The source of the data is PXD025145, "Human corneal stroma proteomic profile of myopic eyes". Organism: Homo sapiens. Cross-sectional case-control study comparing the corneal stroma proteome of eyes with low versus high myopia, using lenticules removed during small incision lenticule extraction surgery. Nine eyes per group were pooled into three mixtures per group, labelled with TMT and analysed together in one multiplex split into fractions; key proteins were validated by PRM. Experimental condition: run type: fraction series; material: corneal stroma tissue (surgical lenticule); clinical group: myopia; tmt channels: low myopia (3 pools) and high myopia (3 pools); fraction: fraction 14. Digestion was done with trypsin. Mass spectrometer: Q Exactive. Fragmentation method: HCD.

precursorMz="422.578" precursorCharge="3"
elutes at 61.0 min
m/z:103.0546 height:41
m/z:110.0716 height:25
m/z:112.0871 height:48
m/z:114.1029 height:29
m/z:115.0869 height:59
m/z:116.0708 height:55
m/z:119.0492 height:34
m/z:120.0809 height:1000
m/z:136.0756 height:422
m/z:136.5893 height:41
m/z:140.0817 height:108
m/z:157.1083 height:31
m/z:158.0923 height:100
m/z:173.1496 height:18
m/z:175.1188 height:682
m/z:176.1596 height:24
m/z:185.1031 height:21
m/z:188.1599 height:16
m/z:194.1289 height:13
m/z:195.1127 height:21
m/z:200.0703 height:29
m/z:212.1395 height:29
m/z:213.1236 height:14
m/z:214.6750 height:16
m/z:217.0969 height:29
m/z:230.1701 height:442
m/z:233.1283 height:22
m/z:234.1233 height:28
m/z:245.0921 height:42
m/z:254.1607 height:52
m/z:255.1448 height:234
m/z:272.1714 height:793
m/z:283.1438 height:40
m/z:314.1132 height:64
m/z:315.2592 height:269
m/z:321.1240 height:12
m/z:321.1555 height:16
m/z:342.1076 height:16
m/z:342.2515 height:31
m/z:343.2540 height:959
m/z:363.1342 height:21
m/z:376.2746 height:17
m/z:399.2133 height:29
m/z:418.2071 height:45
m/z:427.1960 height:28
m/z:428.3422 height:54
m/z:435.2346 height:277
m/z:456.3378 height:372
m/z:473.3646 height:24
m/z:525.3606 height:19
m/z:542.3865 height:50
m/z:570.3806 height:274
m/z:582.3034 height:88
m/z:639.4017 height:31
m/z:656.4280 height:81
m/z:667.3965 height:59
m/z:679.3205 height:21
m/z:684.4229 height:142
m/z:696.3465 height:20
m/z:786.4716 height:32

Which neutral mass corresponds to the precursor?
With 1.00728 as the proton mass, (m/z − 1.00728) × 3 = 1264.712 Da.

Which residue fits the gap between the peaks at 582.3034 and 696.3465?
Spacing 114.0431 -> asparagine (N), residue mass 114.0429.

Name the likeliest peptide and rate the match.
[+229.1629]-LLNNFYPR [0.99]

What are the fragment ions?
112.0871 -> immonium R-NH3, 120.0809 -> immonium F, 136.0756 -> immonium Y, 136.5893 -> y2 2+, 157.1083 -> y1-H2O, 158.0923 -> y1-NH3, 175.1188 -> y1, 230.1701 -> tag ion, 254.1607 -> y2-H2O, 255.1448 -> y2-NH3, 272.1714 -> y2, 283.1438 -> y4-NH3 2+, 315.2592 -> a1, 343.2540 -> b1, 418.2071 -> y3-NH3, 428.3422 -> a2, 435.2346 -> y3, 456.3378 -> b2, 542.3865 -> a3, 570.3806 -> b3, 582.3034 -> y4, 656.4280 -> a4, 667.3965 -> b4-NH3, 679.3205 -> y5-NH3, 684.4229 -> b4, 696.3465 -> y5

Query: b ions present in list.
b1, b2, b3 and b4.